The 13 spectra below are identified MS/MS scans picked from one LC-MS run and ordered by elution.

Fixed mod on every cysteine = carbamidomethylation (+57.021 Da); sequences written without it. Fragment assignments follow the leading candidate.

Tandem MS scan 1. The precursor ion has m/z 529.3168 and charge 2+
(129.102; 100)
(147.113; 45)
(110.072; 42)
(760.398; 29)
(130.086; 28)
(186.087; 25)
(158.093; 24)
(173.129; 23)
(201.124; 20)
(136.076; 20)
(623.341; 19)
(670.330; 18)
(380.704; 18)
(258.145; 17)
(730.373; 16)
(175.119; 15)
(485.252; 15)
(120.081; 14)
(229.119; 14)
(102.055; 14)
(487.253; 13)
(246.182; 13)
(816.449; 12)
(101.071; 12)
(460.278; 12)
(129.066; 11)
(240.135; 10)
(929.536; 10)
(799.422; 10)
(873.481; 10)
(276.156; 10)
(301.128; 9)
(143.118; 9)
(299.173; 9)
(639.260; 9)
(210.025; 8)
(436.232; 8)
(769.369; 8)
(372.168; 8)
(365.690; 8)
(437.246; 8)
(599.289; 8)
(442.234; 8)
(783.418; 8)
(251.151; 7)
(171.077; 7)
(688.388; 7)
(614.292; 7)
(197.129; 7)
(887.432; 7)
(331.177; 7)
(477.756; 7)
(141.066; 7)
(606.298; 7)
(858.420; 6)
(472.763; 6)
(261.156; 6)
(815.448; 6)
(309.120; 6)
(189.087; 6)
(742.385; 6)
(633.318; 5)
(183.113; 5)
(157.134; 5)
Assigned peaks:
y1: 147.113
y2: 246.182
y6: 688.388
y7: 816.449
y8: 929.536
y1-H2O: 129.102
y1-NH3: 130.086
y7-NH3: 799.422
imm(Q): 101.071
imm(E): 102.055
Proposed peptide: KLQALEEVK
Match confidence: 0.90

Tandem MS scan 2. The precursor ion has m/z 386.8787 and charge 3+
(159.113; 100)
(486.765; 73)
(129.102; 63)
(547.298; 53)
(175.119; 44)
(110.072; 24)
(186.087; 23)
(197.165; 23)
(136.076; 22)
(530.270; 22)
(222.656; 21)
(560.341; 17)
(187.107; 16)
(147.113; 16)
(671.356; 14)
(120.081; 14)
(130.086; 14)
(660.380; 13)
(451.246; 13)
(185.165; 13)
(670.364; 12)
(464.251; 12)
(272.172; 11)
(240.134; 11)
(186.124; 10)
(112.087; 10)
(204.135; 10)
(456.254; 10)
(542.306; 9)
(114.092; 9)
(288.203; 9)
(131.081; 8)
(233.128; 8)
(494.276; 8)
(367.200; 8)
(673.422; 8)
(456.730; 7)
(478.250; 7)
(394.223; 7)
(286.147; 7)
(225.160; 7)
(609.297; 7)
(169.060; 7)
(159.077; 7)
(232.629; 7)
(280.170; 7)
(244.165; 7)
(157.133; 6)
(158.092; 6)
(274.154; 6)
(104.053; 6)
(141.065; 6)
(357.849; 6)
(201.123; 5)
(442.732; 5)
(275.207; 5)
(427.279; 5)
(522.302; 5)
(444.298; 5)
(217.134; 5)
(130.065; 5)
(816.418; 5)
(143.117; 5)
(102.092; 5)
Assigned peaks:
y1: 175.119
y3²⁺: 222.656
y4²⁺: 280.170
y6²⁺: 394.223
y7²⁺: 451.246
y8²⁺: 486.765
b2: 187.107
y1-NH3: 158.092
y3-NH3: 427.279
y4-NH3: 542.306
y5-H2O: 670.364
y7-NH3²⁺: 442.732
y8-NH3²⁺: 478.250
b3-H2O: 240.134
a2: 159.113
imm(R-NH3): 112.087
Proposed peptide: SVANVEDLRR
Match confidence: 0.99

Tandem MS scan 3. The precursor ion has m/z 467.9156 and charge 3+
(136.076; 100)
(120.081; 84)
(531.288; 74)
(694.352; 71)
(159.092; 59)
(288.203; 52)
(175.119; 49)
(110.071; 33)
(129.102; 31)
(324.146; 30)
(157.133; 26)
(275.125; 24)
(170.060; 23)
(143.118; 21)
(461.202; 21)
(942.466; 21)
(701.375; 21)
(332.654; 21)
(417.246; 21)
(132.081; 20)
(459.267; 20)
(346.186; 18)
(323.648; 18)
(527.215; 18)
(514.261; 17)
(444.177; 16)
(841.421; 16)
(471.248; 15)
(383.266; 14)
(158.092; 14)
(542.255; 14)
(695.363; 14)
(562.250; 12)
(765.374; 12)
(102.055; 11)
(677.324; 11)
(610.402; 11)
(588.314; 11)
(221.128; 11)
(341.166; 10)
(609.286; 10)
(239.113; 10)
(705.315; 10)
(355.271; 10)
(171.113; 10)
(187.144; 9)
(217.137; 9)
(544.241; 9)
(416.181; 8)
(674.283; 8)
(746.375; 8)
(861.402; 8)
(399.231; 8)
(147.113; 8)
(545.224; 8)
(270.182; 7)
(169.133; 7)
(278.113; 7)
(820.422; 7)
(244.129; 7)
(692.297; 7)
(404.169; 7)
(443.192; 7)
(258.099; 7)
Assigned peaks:
y1: 175.119
y3: 346.186
y4: 459.267
y5: 588.314
y7: 746.375
y8: 861.402
y1-NH3: 158.092
b7-H2O: 695.363
a2: 157.133
p²⁺: 701.375
imm(E): 102.055
Proposed peptide: AIDKLDGTEINGR
Match confidence: 0.90

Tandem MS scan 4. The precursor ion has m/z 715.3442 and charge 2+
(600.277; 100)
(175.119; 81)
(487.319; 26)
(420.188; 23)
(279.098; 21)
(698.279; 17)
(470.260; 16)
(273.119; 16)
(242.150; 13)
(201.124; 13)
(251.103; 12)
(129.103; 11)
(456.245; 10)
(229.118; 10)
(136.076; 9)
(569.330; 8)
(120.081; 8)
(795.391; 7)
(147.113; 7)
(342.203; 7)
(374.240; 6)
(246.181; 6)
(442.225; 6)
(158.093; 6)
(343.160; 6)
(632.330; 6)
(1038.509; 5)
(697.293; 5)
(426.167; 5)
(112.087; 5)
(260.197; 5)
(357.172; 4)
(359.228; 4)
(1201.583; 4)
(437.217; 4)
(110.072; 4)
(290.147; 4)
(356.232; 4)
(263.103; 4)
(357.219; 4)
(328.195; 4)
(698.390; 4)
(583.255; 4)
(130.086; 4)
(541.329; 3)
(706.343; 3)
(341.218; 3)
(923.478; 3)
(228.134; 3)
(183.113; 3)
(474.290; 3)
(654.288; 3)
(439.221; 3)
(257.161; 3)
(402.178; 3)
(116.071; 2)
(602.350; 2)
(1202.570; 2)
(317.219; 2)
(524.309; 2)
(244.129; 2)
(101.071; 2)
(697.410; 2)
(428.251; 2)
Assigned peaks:
y1: 147.113
y2: 260.197
y3: 317.219
y6: 632.330
y7: 795.391
y8: 923.478
y9: 1038.509
y10: 1201.583
b2: 229.118
y1-H2O: 129.103
y1-NH3: 130.086
y4-H2O: 428.251
a2: 201.124
p-H2O²⁺: 706.343
imm(Y): 136.076
Proposed peptide: EVYDKYGEEGLK
Match confidence: 0.90

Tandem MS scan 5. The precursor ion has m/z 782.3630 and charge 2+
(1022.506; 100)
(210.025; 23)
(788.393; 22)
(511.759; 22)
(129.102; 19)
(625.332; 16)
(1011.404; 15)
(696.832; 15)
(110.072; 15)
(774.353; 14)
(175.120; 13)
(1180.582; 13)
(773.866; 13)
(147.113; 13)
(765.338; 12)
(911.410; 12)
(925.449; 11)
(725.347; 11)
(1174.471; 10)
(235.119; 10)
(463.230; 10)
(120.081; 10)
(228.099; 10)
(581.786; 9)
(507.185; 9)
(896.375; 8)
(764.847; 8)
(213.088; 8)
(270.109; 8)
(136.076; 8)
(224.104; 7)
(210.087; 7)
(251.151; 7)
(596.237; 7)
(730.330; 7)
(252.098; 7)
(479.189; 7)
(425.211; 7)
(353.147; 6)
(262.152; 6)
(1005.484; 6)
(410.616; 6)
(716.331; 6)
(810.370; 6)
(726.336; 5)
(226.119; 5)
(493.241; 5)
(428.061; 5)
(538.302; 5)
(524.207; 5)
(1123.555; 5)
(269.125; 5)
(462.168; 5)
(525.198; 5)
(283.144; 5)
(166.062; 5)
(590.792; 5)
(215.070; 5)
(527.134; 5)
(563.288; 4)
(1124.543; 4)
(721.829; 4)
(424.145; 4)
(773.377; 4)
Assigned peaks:
y1: 175.120
y2: 262.152
y3: 425.211
y4: 538.302
y5: 625.332
y6: 788.393
y7: 925.449
y7²⁺: 463.230
y8: 1022.506
y8²⁺: 511.759
y9: 1123.555
y10: 1180.582
y10²⁺: 590.792
y12²⁺: 696.832
y13²⁺: 725.347
b3: 269.125
y8-NH3: 1005.484
y10-H2O²⁺: 581.786
y13-H2O²⁺: 716.331
b3-NH3: 252.098
b5-NH3: 424.145
b6-H2O: 524.207
b6-NH3: 525.198
internal PD: 213.088
internal PH: 235.119
internal GPD: 270.109
imm(H): 110.072
imm(Y): 136.076
Proposed peptide: NGPDGTPHYSLYSR
Match confidence: 0.99

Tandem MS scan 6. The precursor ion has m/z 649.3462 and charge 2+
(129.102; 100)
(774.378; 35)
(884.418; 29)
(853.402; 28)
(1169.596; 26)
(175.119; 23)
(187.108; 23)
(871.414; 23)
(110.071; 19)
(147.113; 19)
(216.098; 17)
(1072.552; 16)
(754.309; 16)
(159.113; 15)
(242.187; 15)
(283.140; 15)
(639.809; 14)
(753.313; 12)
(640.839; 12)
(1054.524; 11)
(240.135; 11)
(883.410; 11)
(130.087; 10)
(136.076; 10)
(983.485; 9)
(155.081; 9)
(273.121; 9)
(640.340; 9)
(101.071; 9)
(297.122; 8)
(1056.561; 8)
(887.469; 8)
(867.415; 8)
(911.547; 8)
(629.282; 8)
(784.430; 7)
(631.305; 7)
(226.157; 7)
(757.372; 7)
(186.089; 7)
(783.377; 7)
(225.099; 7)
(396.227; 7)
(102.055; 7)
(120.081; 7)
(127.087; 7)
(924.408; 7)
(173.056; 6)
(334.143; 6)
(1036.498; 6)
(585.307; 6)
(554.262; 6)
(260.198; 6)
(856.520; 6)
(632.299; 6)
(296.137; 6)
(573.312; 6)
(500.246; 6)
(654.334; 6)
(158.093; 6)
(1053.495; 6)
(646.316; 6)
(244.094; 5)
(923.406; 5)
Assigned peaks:
y1: 175.119
y6: 774.378
y7: 887.469
y9: 1072.552
y10: 1169.596
y10²⁺: 585.307
b2: 226.157
y1-NH3: 158.093
y9-H2O: 1054.524
p-H2O²⁺: 640.340
p-NH3²⁺: 640.839
internal PGQ: 283.140
internal PGQL: 396.227
imm(Q): 101.071
imm(E): 102.055
Proposed peptide: KPGQLPEEMIR
Match confidence: 0.90

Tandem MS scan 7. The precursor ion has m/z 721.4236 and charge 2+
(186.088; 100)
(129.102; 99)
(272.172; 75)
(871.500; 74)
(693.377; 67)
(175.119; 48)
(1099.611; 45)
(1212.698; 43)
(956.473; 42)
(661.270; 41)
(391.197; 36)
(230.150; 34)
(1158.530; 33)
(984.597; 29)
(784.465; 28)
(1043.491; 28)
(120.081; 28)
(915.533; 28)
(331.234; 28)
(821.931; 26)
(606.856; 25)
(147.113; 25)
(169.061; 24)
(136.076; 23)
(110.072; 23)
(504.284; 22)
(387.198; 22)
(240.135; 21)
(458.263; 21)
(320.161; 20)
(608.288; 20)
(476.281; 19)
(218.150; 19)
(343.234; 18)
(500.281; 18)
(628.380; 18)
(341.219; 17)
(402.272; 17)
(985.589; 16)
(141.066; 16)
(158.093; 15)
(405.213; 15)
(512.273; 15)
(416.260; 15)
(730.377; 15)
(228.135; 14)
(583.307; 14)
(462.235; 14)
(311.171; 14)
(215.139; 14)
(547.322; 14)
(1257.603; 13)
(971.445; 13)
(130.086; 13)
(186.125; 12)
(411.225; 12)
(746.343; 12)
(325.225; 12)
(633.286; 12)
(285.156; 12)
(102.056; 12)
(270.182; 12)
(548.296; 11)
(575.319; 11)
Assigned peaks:
y1: 175.119
y3: 387.198
y4: 500.281
y5: 628.380
y7: 784.465
y8: 871.500
y9: 984.597
y10: 1099.611
y11: 1212.698
y11²⁺: 606.856
b2: 230.150
b3: 343.234
b4: 458.263
y1-NH3: 158.093
b3-H2O: 325.225
Proposed peptide: TKIDISGVKLPDR
Match confidence: 0.99

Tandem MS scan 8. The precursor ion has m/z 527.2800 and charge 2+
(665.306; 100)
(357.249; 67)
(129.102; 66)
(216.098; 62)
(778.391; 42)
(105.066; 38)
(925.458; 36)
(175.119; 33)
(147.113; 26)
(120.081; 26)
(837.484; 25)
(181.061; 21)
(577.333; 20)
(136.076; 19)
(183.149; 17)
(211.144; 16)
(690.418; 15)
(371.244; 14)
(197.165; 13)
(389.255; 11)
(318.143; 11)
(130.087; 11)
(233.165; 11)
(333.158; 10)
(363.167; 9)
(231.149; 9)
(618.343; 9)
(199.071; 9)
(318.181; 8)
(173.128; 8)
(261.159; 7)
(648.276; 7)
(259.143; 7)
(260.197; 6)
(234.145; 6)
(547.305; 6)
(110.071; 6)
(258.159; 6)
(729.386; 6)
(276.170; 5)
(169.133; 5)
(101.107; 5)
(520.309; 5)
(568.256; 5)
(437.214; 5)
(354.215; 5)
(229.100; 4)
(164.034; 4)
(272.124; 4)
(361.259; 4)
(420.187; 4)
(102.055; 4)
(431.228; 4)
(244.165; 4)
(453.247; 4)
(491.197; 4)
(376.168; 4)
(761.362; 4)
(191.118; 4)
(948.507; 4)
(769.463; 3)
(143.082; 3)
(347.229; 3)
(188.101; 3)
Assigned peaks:
y1: 175.119
y3: 437.214
y4: 568.256
y5: 665.306
y5²⁺: 333.158
y6: 778.391
y7: 925.458
b2: 276.170
b3: 389.255
y3-NH3: 420.187
y5-NH3: 648.276
y6-NH3: 761.362
b2-H2O: 258.159
b2-NH3: 259.143
b3-H2O: 371.244
a1: 101.107
a3: 361.259
internal PMF: 376.168
internal PMFD: 491.197
imm(F): 120.081
Proposed peptide: KFLPMFDR
Match confidence: 0.99

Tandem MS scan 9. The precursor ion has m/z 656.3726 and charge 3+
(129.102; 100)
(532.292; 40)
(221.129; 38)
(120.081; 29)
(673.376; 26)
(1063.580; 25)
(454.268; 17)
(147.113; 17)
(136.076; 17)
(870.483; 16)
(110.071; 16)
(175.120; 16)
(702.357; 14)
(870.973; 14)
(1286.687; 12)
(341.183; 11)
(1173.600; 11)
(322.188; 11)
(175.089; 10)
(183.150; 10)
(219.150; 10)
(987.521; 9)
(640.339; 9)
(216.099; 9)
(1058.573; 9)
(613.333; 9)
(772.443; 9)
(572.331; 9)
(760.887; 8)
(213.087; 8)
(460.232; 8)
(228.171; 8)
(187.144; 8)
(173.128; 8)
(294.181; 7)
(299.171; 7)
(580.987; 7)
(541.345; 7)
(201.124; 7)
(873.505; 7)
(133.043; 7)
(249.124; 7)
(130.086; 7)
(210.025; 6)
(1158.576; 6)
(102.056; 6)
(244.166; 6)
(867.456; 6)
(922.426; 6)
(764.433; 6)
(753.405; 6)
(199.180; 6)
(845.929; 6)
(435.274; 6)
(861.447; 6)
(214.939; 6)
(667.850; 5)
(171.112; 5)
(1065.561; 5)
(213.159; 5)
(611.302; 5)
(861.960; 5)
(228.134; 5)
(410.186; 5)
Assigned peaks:
y1: 175.120
y2: 322.188
y3: 435.274
y4: 572.331
y5: 673.376
y6: 772.443
y7: 873.505
y8: 987.521
y9: 1058.573
y10: 1173.600
y11: 1286.687
y13²⁺: 764.433
y15²⁺: 870.483
b2: 228.171
y15-NH3²⁺: 861.960
internal PDK: 341.183
internal PDKL: 454.268
imm(H): 110.071
imm(F): 120.081
Proposed peptide: KVPDKLLDANTVTHLFR
Match confidence: 0.99

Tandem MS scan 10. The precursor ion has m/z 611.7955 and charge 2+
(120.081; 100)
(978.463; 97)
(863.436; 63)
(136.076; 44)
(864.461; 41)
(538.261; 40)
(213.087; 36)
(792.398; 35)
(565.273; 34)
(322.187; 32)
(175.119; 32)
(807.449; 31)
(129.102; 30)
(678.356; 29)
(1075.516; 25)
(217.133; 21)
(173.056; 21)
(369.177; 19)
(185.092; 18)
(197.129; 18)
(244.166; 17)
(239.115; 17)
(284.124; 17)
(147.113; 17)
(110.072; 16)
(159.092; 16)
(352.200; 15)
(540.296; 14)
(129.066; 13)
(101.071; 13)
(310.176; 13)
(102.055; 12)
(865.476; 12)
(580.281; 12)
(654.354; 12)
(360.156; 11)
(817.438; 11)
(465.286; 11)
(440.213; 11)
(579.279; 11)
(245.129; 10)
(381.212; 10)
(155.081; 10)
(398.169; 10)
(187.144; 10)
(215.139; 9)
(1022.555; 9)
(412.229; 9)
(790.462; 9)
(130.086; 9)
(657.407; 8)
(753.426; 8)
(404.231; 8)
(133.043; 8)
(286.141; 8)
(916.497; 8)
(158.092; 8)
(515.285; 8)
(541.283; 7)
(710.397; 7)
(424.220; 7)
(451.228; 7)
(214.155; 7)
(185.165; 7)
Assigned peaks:
y1: 175.119
y2: 322.187
y3: 451.228
y4: 565.273
y5: 678.356
y6: 792.398
y7: 863.436
y8: 978.463
y9: 1075.516
y9²⁺: 538.261
b2: 245.129
b3: 360.156
y1-NH3: 158.092
a2: 217.133
internal PD-CO: 185.092
internal PD: 213.087
internal PDA: 284.124
internal PDAN: 398.169
imm(E): 102.055
imm(F): 120.081
Proposed peptide: FPDANLNEFR
Match confidence: 0.99

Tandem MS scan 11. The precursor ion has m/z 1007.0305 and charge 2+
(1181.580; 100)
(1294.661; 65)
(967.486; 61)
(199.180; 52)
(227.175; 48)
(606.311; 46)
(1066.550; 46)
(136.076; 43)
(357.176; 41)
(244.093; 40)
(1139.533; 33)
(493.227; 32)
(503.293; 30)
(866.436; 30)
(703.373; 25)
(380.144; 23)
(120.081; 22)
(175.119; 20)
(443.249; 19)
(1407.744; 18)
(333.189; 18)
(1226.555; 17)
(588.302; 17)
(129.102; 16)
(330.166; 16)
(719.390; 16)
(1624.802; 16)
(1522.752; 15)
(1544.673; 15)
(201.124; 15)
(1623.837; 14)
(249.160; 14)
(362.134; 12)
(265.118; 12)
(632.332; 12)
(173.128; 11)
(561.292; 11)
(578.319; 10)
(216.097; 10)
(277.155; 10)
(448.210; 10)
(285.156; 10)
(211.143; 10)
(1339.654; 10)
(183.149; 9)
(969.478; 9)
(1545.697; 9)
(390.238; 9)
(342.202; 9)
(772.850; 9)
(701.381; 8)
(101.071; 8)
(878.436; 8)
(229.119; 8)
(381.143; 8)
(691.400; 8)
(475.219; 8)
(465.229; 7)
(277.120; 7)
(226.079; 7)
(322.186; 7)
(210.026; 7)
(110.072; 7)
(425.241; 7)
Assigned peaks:
y1: 175.119
y3: 333.189
y5: 503.293
y6: 632.332
y7: 703.373
y8: 866.436
y9: 967.486
y10: 1066.550
y11: 1181.580
y12: 1294.661
y13: 1407.744
y14: 1522.752
y15: 1623.837
b2: 227.175
b3: 390.238
b5: 606.311
b6: 719.390
b5-H2O: 588.302
b6-H2O: 701.381
a2: 199.180
a5: 578.319
a6: 691.400
internal VT-CO: 173.128
internal VT: 201.124
internal DL: 229.119
internal LY-CO: 249.160
internal YT: 265.118
internal LY: 277.155
internal TDL: 330.166
internal DLI: 342.202
internal YTD-H2O: 362.134
internal YTD: 380.144
internal TDLI: 443.249
internal LYTD: 493.227
imm(Y): 136.076
Proposed peptide: ILYTDLIDVTYAEGIASR
Match confidence: 0.99

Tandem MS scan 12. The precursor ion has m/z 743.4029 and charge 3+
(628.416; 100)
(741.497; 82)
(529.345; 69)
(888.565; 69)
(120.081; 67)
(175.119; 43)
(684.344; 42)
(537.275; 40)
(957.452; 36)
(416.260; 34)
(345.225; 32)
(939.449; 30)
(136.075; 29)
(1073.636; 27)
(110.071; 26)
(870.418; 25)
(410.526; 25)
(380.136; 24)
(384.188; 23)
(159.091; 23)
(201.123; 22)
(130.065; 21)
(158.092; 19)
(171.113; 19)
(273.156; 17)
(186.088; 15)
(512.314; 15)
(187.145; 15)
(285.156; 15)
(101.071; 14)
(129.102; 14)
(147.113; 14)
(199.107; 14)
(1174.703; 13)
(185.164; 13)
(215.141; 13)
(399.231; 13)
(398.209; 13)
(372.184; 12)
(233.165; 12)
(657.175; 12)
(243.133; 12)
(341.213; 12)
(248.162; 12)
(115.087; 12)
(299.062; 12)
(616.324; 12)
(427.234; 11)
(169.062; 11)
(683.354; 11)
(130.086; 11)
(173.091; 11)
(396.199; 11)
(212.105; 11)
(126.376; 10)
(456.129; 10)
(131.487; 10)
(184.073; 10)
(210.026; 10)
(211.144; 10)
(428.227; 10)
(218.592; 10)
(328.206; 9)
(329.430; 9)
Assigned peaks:
y1: 175.119
y3: 345.225
y4: 416.260
y5: 529.345
y6: 628.416
y7: 741.497
y8: 888.565
y10: 1073.636
y11: 1174.703
b2: 173.091
b5: 537.275
b6: 684.344
b7: 870.418
b8: 957.452
y1-NH3: 158.092
y4-NH3: 399.231
y5-NH3: 512.314
b8-H2O: 939.449
internal GL: 171.113
internal AN: 186.088
internal PT: 199.107
internal PTGQ: 384.188
imm(Q): 101.071
imm(H): 110.071
imm(F): 120.081
imm(W): 159.091
Proposed peptide: TANHLFWSPTGQFIVLAGLR
Match confidence: 0.99

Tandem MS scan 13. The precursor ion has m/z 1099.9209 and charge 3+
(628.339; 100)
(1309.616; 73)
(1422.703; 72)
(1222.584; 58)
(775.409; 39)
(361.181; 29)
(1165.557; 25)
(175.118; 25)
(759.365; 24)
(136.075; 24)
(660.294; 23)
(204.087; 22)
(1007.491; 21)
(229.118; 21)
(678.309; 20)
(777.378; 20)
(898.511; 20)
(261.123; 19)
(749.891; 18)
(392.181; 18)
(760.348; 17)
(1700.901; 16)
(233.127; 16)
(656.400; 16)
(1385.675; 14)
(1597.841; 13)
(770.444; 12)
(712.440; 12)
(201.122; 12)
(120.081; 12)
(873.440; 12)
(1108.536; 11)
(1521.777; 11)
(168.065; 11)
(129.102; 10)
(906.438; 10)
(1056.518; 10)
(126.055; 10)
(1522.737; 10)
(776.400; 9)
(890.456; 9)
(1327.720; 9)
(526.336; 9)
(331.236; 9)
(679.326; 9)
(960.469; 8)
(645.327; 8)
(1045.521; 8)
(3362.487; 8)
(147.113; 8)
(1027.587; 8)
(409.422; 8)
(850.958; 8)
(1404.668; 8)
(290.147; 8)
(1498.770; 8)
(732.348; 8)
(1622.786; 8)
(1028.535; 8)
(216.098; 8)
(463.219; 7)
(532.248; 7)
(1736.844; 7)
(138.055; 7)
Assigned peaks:
y1: 147.113
y3: 331.236
y6: 656.400
y7: 770.444
y8: 898.511
y12: 1327.720
y15: 1700.901
y15²⁺: 850.958
b5: 526.336
b7: 712.440
b10: 1027.587
b13: 1385.675
b14: 1498.770
b14²⁺: 749.891
b15: 1597.841
y1-H2O: 129.102
imm(Y): 136.075
Proposed peptide: KGQVLSVSVEEDNIVPYITNTLQNPDLALK
Match confidence: 0.90
Likely interfering peptide: DLYANTVLSGGTTMFPGIADR [z=2] - y1 175.118, b2 229.118, y2 290.147, y3 361.181, b3 392.181, b4 463.219, y6 628.339, b6 678.309, y7 775.409, b7 777.378, b8 890.456, y12 1222.584, y13 1309.616, y14 1422.703, y15 1521.777

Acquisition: Sample from Dreissena rostriformis bugensis. Sample conditions: material: digestive gland. Enzyme: trypsin. Spectra from Q Exactive HF-X.